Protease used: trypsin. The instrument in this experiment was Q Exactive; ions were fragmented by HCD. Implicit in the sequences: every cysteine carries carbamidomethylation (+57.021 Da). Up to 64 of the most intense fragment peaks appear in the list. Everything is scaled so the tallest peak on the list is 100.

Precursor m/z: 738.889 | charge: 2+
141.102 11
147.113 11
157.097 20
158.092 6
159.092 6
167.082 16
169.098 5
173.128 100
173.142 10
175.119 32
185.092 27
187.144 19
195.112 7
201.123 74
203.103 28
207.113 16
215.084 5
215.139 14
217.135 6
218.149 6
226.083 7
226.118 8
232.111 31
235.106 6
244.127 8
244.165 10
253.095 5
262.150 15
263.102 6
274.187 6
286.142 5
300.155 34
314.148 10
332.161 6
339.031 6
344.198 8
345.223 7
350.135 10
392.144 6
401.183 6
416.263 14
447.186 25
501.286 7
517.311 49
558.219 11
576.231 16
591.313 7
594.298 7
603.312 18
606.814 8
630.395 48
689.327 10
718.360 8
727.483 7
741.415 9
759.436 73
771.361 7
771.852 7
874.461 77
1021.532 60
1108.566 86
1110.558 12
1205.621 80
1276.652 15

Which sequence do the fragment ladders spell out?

The precursor is at m/z 738.889, its charge is 2+, and its neutral mass is 1475.763 Da.

y ladder, read from the C-terminal end, beginning with water plus a proton (19.018):
y1 175.119: +156.101 = R
y2 274.187: +99.068 = V
y3 345.223: +71.036 = A
y4 416.263: +71.040 = A
y5 517.311: +101.048 = T
y6 630.395: +113.084 = L/I
y7 759.436: +129.041 = E
y8 874.461: +115.025 = D
y9 1021.532: +147.071 = F
y10 1108.566: +87.034 = S
y11 1205.621: +97.055 = P
y12 1276.652: +71.031 = A
Beyond the last y ion, up to the whole peptide (MH+): 200.12 = tentatively L/I + S, or T + V, order unknown

b-ion series, N-terminus onward, starting at 1.007 (a proton):
b2 201.123: +200.116 = tentatively L/I + S, or T + V, order unknown
b ion 603.312: +402.189 = a stretch that the mass alone does not identify

Result: <gap 200.116>APSFDELTAAVR, incomplete where a mass is shown. L stands for leucine or isoleucine, which have the same mass.

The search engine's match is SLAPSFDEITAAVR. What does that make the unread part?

200.116 = SL (calculated 200.116)
Whole peptide: calculated 1475.762 Da, measured 1475.763.

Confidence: 0.99
Fragment ions: 173.128 (a2), 1108.566 (y10), 1205.621 (y11), 874.461 (y8), 201.123 (b2), 759.436 (y7), 1021.532 (y9), 517.311 (y5), 630.395 (y6), 175.119 (y1), 185.092 (internal PS), 447.186 (internal PSFD), 157.097 (internal PS-CO), 187.144 (internal IT-CO), 603.312 (b6), 207.113 (internal SF-CO), 576.231 (internal PSFDE), 167.082 (internal PS-H2O), 1276.652 (y12), 416.263 (y4), 215.139 (internal IT), 141.102 (internal AP-CO), 244.165 (a3), 314.148 (internal PSF-H2O), 350.135 (internal SFD), 741.415 (y7-H2O), 244.127 (internal TAA), 226.118 (internal TAA-H2O), 345.223 (y3), 594.298 (y11-H2O^2), 235.106 (internal SF), 392.144 (internal FDE), 158.092 (y1-NH3), 274.187 (y2), 332.161 (internal PSF), 263.102 (internal FD), 169.098 (internal AP)